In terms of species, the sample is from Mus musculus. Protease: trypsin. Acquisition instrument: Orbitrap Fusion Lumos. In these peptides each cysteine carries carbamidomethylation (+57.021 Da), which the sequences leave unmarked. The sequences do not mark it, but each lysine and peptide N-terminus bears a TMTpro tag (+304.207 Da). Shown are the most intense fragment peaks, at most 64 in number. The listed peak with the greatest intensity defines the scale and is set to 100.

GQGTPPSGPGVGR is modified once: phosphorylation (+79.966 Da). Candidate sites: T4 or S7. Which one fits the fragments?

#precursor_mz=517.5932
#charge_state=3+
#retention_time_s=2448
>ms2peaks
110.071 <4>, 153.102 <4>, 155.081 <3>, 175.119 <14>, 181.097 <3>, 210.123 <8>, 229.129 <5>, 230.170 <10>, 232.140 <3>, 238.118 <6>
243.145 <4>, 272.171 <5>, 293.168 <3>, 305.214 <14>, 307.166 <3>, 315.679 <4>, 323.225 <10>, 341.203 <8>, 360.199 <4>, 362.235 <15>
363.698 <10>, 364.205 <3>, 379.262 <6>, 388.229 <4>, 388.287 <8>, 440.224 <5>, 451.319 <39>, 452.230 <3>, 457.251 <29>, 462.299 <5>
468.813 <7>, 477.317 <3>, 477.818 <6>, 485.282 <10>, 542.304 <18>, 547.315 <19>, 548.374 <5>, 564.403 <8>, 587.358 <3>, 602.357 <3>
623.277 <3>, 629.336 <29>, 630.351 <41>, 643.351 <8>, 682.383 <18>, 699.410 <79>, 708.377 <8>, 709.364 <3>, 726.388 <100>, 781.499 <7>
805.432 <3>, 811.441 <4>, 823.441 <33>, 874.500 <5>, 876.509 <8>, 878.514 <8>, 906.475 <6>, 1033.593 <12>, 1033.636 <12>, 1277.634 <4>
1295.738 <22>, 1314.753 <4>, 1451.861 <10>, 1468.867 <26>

For y7 at 629.336, y8 at 726.388 and y9 at 823.441, T4 gives a match and placement on S7 gives none. Modification site T4, peptide GQGT[Phospho]PPSGPGVGR.

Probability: 99%
Explained peaks: 726.39 -> y8, 630.35 -> b4-H3PO4, 823.44 -> y9, 629.34 -> y7, 547.32 -> b3, 542.30 -> y6, 362.24 -> b1, 305.21 -> whole tag, 175.12 -> y1, 485.28 -> y5, 363.70 -> y8^2, 708.38 -> y8-H2O, 906.48 -> y10-H3PO4, 462.30 -> a2, 388.23 -> y4, 243.15 -> y5^2, 232.14 -> y2, 709.36 -> y8-NH3, 155.08 -> int(GP), 805.43 -> y9-H2O